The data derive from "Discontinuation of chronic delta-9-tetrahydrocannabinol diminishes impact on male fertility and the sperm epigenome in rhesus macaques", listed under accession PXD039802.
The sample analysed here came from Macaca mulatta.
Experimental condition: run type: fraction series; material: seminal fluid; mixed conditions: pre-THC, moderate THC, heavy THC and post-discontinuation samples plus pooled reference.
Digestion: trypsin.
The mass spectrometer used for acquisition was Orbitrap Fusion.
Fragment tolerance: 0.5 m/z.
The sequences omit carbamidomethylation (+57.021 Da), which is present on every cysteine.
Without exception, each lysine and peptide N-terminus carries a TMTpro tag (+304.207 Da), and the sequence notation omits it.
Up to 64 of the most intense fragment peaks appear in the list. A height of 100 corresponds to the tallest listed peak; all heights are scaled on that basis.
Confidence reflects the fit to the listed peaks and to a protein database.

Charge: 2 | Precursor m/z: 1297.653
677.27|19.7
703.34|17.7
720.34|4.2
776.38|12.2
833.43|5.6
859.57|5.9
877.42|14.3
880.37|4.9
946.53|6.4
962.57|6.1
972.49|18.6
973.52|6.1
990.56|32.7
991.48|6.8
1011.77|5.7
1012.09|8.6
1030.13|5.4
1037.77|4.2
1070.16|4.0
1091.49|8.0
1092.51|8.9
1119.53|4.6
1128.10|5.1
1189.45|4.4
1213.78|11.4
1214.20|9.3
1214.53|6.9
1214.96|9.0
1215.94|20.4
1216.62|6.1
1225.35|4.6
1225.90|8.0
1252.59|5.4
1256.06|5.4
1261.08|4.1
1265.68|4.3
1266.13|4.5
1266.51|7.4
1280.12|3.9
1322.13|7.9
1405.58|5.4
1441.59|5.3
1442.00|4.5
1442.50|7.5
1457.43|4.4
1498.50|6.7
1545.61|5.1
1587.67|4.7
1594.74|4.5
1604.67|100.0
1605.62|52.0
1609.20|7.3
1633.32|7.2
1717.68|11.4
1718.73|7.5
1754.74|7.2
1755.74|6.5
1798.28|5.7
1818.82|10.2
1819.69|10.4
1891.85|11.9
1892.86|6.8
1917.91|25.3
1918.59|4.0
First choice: LGSDVTLPCGTANWDAAVTWR, 90%
PTMs: only the fixed ones
Chemical formula: C108[13C]7H177N29[15N]2O35S
Calculated mass: 2593.2920 Da
Share of listed intensity explained: 57%
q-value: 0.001
Residues whose order the peaks leave open: L1-D4, P8-T11, A12-D15, A16-R21
Peak assignments: b4 = 677.27, y6 = 703.34, b5 = 776.38, b6 = 877.42, a7 = 962.57, b7-18 = 972.49, b7 = 990.56, b7 13C = 991.48, y10 = 1189.45, b11 = 1405.58, y14-17 = 1587.67, y14 = 1604.67, y14 13C = 1605.62, y15 = 1717.68, y15 13C = 1718.73, y16 = 1818.82, y16 13C = 1819.69, b15 = 1891.85, b15 13C = 1892.86, y17 = 1917.91